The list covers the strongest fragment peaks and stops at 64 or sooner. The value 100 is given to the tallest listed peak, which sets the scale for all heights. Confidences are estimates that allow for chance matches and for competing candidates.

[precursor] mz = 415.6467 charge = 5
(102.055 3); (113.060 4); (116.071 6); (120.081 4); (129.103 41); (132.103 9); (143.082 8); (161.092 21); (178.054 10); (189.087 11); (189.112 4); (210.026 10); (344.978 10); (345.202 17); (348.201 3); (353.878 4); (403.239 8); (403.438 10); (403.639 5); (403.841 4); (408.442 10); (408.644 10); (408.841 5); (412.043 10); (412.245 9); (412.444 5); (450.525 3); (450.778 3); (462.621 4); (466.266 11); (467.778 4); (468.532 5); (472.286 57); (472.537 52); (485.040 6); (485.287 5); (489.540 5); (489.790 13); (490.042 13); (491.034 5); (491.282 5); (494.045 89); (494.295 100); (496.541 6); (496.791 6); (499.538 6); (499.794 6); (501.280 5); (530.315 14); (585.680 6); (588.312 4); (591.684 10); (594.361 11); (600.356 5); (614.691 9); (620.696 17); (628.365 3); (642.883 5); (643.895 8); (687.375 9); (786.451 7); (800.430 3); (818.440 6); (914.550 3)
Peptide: TSSSRAVVVKKIETRDGKL
Confidence: confident
Modifications: none
Elemental formula: C88H160N28O29
Monoisotopic mass: 2073.1906 Da
Cleavages seen: 9 of 18
Protein match: Keratin, type II cytoskeletal 8 (KRT8, P05787)
Taxon: Homo sapiens
Measured neutral mass: 2073.197 Da
Order not shown by the fragments: T1-S2, S3-V7, T14-K18
Ions assigned:
(102.055 3) [imm(E)]; (113.060 4) [n/a]; (116.071 6) [n/a]; (120.081 4) [n/a]; (129.103 41) [n/a]; (132.103 9) [y1]; (143.082 8) [n/a]; (161.092 21) [a2]; (178.054 10) [n/a]; (189.087 11) [b2]; (189.112 4) [n/a]; (210.026 10) [n/a]; (344.978 10) [n/a]; (345.202 17) [y6^2+]; (348.201 3) [n/a]; (353.878 4) [y9^3+]; (403.239 8) [n/a]; (403.438 10) [n/a]; (403.639 5) [n/a]; (403.841 4) [n/a]; (408.442 10) [n/a]; (408.644 10) [n/a]; (408.841 5) [n/a]; (412.043 10) [prec-18^5+]; (412.245 9) [prec-17^5+]; (412.444 5) [prec-17^5+ 13C]; (450.525 3) [n/a]; (450.778 3) [n/a]; (462.621 4) [y12^3+]; (466.266 11) [y8^2+]; (467.778 4) [n/a]; (468.532 5) [n/a]; (472.286 57) [n/a]; (472.537 52) [n/a]; (485.040 6) [n/a]; (485.287 5) [n/a]; (489.540 5) [n/a]; (489.790 13) [n/a]; (490.042 13) [n/a]; (491.034 5) [n/a]; (491.282 5) [n/a]; (494.045 89) [n/a]; (494.295 100) [n/a]; (496.541 6) [n/a]; (496.791 6) [n/a]; (499.538 6) [n/a]; (499.794 6) [n/a]; (501.280 5) [n/a]; (530.315 14) [y9^2+]; (585.680 6) [n/a]; (588.312 4) [n/a]; (591.684 10) [n/a]; (594.361 11) [y10^2+]; (600.356 5) [n/a]; (614.691 9) [n/a]; (620.696 17) [n/a]; (628.365 3) [n/a]; (642.883 5) [n/a]; (643.895 8) [y11^2+]; (687.375 9) [n/a]; (786.451 7) [n/a]; (800.430 3) [y7-18]; (818.440 6) [y7]; (914.550 3) [n/a]

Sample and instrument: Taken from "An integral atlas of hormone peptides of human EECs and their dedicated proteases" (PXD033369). Biological source: Homo sapiens. Sample details: genotype: wild type. Prep note: protease digestion skipped. Instrument for these spectra: Orbitrap Exploris 480.